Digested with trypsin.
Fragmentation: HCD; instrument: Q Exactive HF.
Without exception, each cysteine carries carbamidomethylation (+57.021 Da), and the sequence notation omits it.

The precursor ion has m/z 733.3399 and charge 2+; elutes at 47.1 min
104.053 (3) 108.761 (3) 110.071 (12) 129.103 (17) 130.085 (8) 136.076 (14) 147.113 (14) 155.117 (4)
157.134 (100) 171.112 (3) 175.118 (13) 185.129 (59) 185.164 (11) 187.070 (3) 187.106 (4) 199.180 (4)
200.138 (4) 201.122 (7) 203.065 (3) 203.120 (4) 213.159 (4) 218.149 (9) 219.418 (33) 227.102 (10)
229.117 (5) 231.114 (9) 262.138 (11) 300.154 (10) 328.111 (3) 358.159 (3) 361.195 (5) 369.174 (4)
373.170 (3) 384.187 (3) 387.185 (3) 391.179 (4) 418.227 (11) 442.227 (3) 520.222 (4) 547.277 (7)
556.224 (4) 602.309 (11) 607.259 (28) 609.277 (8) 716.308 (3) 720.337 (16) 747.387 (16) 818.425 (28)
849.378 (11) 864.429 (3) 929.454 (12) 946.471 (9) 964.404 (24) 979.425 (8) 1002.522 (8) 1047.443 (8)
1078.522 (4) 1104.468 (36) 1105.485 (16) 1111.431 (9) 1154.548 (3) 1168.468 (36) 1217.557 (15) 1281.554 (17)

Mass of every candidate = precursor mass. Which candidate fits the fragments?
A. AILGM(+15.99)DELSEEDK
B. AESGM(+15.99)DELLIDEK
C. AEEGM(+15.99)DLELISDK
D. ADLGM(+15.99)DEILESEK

A - AILGM(+15.99)DELSEEDK. Matched b and y ions by option: 14 for A, 2 for B, 2 for C and 3 for D.

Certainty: 99%
Ions assigned: 104.053 immonium M; 129.103 y1-H2O; 130.085 y1-NH3; 147.113 y1; 157.134 a2; 171.112 LG internal; 185.129 b2; 201.122 LS internal; 262.138 y2; 358.159 DEL internal; 373.170 y3-H2O; 391.179 y3; 520.222 y4; 556.224 y9++; 607.259 y5; 720.337 y6; 849.378 y7; 946.471 b9; 964.404 y8; 1047.443 y9-CH4SO; 1104.468 y10-CH4SO; 1111.431 y9; 1168.468 y10; 1281.554 y11